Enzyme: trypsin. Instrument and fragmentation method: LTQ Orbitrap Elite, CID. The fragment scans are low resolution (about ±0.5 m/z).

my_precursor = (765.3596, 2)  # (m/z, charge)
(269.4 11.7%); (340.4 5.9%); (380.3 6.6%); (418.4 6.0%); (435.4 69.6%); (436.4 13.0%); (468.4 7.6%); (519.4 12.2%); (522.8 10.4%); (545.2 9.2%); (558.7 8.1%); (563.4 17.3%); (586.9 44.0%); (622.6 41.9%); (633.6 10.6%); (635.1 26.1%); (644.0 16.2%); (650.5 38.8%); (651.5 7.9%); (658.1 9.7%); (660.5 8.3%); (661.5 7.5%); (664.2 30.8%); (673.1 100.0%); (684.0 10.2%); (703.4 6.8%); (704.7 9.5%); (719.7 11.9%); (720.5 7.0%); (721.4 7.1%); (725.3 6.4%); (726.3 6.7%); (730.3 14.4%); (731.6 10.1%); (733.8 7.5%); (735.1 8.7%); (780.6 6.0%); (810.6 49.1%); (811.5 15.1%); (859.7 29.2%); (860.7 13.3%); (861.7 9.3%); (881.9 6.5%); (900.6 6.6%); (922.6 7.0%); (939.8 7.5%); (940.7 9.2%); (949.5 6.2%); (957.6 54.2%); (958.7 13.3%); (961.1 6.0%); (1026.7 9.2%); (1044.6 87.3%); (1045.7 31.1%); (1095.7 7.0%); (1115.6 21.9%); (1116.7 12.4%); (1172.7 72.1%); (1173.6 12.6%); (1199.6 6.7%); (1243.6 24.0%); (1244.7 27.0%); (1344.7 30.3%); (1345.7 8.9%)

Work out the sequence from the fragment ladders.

Neutral mass 1528.705 Da (precursor m/z 765.3596, 2+).

Stepping through the y ions from the C-terminus, beginning from water plus a proton (19.018):
y(n) 435.4: +416.4 = an open gap
y(n) 563.4: +128.0 = K/Q
y(n) 650.5: +87.1 = S
y(n) 810.6: +160.1 = C(+57.02)
y(n) 957.6: +147.0 = F
y(n) 1044.6: +87.0 = S
y(n) 1115.6: +71.0 = A
y(n) 1172.7: +57.1 = G
y(n) 1243.6: +70.9 = A
y(n) 1344.7: +101.1 = T
The gap from the last y ion to the whole peptide (MH+) is 185.0, which corresponds to possibly A + N, or G + K/Q (order not shown)

What the steps support is <185.0>TAGASFC[Carbamidomethyl]S(K/Q)<416.4>; they leave the rest open.

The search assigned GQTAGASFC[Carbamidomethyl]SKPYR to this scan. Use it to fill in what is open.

GQ weighs 185.080, for the gap of 185.0.
PYR weighs 416.217, for the gap of 416.4.
Peptide mass: 1528.709 Da (calculated).

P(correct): 99%
Matched peaks: 435.4: y(3), 563.4: y(4), 650.5: y(5), 810.6: y(6), 957.6: y(7), 1044.6: y(8), 522.8: y(8)^2, 1115.6: y(9), 558.7: y(9)^2, 1172.7: y(10), 586.9: y(10)^2, 1243.6: y(11), 622.6: y(11)^2, 1344.7: y(12), 673.1: y(12)^2, 1095.7: b(11), 418.4: y(3)-17, 340.4: b(4)-18, 468.4: b(6)-18, 703.4: b(8)-17, 949.5: b(10)-18, 436.4: y(3)+i, 651.5: y(5)+i, 811.5: y(6)+i, 958.7: y(7)+i, 1045.7: y(8)+i, 1116.7: y(9)+i, 1173.6: y(10)+i, 1345.7: y(12)+i